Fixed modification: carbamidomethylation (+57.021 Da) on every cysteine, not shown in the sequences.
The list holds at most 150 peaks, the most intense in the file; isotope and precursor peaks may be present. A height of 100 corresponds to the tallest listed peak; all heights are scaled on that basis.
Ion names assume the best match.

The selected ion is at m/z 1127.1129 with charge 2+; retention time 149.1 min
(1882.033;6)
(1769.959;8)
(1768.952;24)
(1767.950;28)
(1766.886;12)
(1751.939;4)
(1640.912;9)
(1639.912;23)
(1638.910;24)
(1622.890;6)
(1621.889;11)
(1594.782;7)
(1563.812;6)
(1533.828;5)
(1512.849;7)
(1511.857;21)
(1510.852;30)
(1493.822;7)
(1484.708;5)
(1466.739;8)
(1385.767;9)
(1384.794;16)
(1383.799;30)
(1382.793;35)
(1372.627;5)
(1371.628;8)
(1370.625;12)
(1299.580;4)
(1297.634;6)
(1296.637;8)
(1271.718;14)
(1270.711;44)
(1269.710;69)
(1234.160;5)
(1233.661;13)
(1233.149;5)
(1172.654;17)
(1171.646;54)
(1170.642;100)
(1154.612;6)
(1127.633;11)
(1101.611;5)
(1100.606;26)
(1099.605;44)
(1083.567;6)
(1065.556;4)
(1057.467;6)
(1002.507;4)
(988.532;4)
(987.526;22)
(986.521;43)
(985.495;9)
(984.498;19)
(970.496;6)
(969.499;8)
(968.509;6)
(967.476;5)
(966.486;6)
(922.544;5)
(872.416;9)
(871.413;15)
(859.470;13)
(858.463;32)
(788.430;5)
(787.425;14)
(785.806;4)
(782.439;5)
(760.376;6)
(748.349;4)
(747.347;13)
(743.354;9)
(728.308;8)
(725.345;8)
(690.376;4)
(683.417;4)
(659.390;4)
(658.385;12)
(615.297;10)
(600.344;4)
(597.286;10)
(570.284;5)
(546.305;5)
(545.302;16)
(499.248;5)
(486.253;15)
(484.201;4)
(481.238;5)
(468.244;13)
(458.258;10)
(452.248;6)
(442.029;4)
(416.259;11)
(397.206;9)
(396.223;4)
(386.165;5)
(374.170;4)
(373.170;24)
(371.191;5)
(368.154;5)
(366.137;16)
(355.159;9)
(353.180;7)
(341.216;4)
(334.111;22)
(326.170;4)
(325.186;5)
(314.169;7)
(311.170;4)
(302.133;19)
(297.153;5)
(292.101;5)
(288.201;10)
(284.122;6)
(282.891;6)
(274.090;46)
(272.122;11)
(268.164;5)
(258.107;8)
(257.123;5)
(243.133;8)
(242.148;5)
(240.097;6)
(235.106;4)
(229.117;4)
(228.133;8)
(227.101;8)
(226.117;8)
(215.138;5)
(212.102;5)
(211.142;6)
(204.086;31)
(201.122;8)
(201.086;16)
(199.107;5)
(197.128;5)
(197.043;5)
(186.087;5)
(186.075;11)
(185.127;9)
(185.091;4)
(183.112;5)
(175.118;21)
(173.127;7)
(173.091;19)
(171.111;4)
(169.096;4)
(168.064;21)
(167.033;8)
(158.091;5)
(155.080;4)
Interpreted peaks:
  175.118 y1
  288.201 y2
  416.259 y3
  545.302 y4
  658.385 y5
  787.425 y6
  858.463 y7
  986.521 y8
  1099.605 y9
  1170.642 y10
  1269.710 y11
  1382.793 y12
  1510.852 y13
  1638.910 y14
  1767.950 y15
  173.091 b2
  302.133 b3
  373.170 b4
  486.253 b5
  615.297 b6
  743.354 b7
  871.413 b8
  984.498 b9
  1083.567 b10
  158.091 y1-NH3
  968.509 y8-H2O
  969.499 y8-NH3
  1493.822 y13-NH3
  1621.889 y14-NH3
  155.080 b2-H2O
  284.122 b3-H2O
  355.159 b4-H2O
  468.244 b5-H2O
  597.286 b6-H2O
  725.345 b7-H2O
  966.486 b9-H2O
  967.476 b9-NH3
  1065.556 b10-H2O
  458.258 a5
  171.111 int VA
  185.127 int AL
  201.086 int AE
  215.138 int LE-CO
  240.097 int EQ-H2O
  242.148 int QL
  243.133 int LE
  257.123 int QQ
  258.107 int EQ
  272.122 int AEA
  314.169 int EAL
  341.216 int QLV
  353.180 int LEQ-H2O
  368.154 int EQQ-H2O
  371.191 int LEQ
  386.165 int EQQ
  499.248 int LEQQ
  374.170 b4 13C
  546.305 y4 13C
  659.390 y5 13C
  788.430 y6 13C
  859.470 y7 13C
  872.416 b8 13C
  970.496 y8-NH3 13C
  985.495 b9 13C
  987.526 y8 13C
  988.532 y8 13C2
  1100.606 y9 13C
  1101.611 y9 13C2
  1171.646 y10 13C
  1172.654 y10 13C2
  1270.711 y11 13C
  1271.718 y11 13C2
  1383.799 y12 13C
  1384.794 y12 13C2
  1511.857 y13 13C
  1512.849 y13 13C2
  1622.890 y14-NH3 13C
  1639.912 y14 13C
  1640.912 y14 13C2
  1768.952 y15 13C
  1769.959 y15 13C2
Proposed sequence: TAEALEQQLVALQAEIEQLR
Reliability: very strong
Close rivals: n/a
PTMs: none
Monoisotopic mass: 2252.2012 Da
Precursor mass error: +4.4 ppm
Explained intensity: 70%
Cleavages seen: 18 of 19
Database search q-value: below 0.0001
From protein: Kinectin 1 (KTN1, A0A671USX8)
Species: Sparus aurata
Precursor neutral mass: 2252.211 Da
Order not shown by the fragments: T1-A2

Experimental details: Sample: Sparus aurata. Experimental condition: material: skin mucus; treatment: hypoxia. The digest was prepared with trypsin. The data come from Q Exactive.